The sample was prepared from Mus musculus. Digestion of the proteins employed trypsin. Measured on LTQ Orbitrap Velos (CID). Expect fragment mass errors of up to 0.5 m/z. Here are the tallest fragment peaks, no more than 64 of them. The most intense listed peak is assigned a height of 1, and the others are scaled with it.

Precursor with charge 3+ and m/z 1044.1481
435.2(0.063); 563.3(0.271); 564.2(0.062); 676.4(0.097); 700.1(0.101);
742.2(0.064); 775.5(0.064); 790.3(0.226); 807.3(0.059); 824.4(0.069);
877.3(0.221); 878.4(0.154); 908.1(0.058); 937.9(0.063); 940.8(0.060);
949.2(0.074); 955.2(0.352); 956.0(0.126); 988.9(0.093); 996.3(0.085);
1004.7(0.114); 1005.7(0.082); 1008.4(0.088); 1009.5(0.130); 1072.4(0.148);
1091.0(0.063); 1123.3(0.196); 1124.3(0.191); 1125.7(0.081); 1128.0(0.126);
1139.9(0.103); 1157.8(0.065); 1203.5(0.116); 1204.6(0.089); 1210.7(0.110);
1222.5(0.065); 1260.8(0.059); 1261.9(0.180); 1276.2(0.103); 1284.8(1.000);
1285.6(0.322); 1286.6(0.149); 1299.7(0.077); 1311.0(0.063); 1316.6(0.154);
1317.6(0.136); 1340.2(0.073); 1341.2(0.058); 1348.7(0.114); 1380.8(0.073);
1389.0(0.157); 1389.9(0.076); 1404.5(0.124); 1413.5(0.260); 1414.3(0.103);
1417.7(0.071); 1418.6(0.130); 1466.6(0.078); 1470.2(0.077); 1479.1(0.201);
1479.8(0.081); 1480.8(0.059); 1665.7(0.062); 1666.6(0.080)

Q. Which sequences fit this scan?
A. [+229.1629]-EAQNTC[+125.0477]AMLTTFNEVDMSNIQEMR, probability 0.99

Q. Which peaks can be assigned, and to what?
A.
y3	435.2
y4	563.3
y4 isotope	564.2
y5	676.4
y6	790.3
b12-H2O++	824.4
y7	877.3
y7 isotope	878.4
y15++	908.1
b14++	955.2
b15++	1004.7
y8	1008.4
b7	1072.4
y9	1123.3
b8	1203.5
b8 isotope	1204.6
y10	1222.5
b20++	1284.8
b9	1316.6
b9 isotope	1317.6
b21++	1348.7
b22++	1413.5
b10	1417.7
b23++	1479.1
b12	1665.7
b12 isotope	1666.6